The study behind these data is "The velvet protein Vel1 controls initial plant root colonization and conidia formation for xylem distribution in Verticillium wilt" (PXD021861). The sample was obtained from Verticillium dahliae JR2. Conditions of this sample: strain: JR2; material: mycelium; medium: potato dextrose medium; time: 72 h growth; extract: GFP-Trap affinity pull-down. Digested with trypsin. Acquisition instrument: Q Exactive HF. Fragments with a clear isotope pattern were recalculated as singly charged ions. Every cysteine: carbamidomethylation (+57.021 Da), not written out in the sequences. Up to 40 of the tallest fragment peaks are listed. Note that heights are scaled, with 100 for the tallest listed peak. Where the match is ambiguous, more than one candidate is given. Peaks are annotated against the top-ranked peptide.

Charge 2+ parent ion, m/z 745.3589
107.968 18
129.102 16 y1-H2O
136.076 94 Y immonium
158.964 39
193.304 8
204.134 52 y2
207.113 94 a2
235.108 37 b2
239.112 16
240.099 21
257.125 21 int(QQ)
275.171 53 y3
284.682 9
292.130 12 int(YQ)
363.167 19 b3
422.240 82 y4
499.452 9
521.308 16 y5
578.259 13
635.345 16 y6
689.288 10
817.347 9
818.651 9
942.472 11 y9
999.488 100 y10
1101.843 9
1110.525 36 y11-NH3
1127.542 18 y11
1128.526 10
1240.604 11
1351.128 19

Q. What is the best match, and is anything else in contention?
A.
1) AYQQGGSYNVFAGK (confidence 0.99)